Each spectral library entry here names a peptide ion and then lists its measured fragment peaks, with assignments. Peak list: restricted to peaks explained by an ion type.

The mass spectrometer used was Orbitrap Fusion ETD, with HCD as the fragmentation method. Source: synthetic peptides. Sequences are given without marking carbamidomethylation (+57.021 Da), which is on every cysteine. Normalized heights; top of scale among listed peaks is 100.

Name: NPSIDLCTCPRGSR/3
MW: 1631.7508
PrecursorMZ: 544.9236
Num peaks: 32
157.097 2 int. PS-CO
167.081 2 int. PS-H2O
173.127 5 int. SI-CO
175.119 3 y1
184.108 6 a2
185.092 4 int. PS
195.076 8 b2-NH3
201.122 4 int. SI
212.103 11 b2
281.124 8 b3-H2O
282.106 5 b3-NH3
299.135 2 b3
316.150 2 int. SID
319.172 2 y3
366.682 3 y6++
417.207 12 y7++
497.221 44 y8++
506.910 34 y13+++
527.244 4 b5
538.920 7 p-H2O+++
539.254 12 p-NH3+++
553.763 50 y9++
555.302 3 y5-NH3
602.270 5 y10-H2O++
611.276 100 y10++
658.814 2 y11-H2O++
667.819 57 y11++
702.331 8 y12-H2O++
711.334 58 y12++
759.854 8 y13++
816.381 3 y7-NH3
976.404 2 y8-NH3
Estimated confidence: 99%